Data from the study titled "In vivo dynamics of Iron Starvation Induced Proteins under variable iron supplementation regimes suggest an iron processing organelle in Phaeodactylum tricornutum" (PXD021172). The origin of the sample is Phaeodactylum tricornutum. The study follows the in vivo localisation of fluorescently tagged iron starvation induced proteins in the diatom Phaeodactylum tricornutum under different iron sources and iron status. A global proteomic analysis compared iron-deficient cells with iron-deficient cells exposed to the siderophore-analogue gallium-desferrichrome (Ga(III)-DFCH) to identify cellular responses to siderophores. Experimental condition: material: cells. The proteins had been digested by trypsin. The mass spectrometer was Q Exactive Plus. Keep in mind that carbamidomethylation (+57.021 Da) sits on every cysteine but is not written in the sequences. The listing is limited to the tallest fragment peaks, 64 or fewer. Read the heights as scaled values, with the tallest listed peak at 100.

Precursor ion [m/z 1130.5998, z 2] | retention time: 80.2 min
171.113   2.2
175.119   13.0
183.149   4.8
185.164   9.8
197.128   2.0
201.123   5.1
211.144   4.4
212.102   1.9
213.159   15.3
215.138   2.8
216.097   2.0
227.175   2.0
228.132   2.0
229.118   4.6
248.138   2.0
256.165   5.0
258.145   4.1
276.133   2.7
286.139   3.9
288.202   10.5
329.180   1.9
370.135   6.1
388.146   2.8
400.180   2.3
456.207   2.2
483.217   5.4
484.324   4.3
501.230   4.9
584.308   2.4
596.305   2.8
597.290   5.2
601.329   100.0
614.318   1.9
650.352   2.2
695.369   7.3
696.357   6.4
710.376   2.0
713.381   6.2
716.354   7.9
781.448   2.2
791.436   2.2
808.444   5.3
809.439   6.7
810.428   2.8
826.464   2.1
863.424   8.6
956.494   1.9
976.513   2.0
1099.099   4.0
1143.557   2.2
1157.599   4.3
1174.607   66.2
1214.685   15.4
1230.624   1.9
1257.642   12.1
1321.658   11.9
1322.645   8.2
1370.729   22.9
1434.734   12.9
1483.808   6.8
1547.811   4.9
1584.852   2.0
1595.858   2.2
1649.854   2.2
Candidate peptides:
  LVLDGNTILM(+15.99)PTIFDPSELR, 99%
Calculated mass: 2259.1821 Da
Precursor mass error: +1.3 ppm
Explained intensity: 73%
Backbone bonds with an ion: 10 of 19
Source protein: Acetyl-coa carboxylase (ACC1, B7G7S4)
Position in protein: 713-732
Taxon: Phaeodactylum tricornutum
Observed mass: 2259.185 Da
Order not fixed by the main ion series: L1-V2, L3-T7, L9-M10, P11-T12, P16-E18
Fragment assignments:
175.12	y(1)
185.16	a(2)
197.13	int(TI-H2O)
201.12	int(LD-CO)
213.16	b(2)
215.14	int(TI)
216.10	int(NT)
227.18	int(IL)
229.12	int(LD)
286.14	int(LDG)
288.20	y(2)
329.18	int(NTI)
388.15	int(DGNT)
400.18	int(LDGN)
584.31	y(5)-NH3
601.33	y(5)
695.37	b(7)-H2O
696.36	b(7)-NH3
713.38	b(7)
716.35	y(6)
809.44	b(8)-NH3
826.46	b(8)
863.42	y(7)
976.51	y(8)
1174.61	y(10)
1257.64	y(11)-CH4SO
1370.73	y(12)-CH4SO
1434.73	y(12)
1483.81	y(13)-CH4SO
1547.81	y(13)
1584.85	y(14)-CH4SO
1595.86	b(15)-CH4SO